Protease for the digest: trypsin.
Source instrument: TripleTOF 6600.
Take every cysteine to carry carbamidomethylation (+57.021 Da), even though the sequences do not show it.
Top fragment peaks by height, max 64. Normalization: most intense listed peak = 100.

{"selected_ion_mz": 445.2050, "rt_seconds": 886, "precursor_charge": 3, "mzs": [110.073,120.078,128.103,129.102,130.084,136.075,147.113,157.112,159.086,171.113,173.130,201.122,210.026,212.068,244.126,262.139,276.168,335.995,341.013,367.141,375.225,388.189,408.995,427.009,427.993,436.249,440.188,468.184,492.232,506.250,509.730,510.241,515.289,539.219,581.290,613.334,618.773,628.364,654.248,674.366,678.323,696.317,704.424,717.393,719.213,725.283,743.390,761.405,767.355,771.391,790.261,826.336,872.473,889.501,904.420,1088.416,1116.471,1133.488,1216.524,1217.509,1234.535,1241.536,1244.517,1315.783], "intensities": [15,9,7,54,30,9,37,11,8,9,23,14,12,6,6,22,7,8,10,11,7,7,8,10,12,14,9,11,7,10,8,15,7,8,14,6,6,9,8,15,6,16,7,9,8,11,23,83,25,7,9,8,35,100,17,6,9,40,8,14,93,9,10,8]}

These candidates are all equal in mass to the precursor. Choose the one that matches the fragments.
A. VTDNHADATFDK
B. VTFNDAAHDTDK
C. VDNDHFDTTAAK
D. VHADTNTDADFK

Candidate A: VTDNHADATFDK. The b and y ion matches total 10 for A, 5 for B, 3 for C and 3 for D.

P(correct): 99%
Interpreted peaks: y11 at 1234.535, y1-H2O at 129.102, y10 at 1133.488, y1 at 147.113, y1-NH3 at 130.084, y7 at 767.355, a2 at 173.130, y2 at 262.139, y8 at 904.420, y6 at 696.317, imm(H) at 110.073, y5 at 581.290, y11-NH3 at 1217.509, b2 at 201.122, internal-TDNH at 468.184, y10-NH3 at 1116.471, y11-H2O at 1216.524, y9²⁺ at 509.730, y2-H2O at 244.126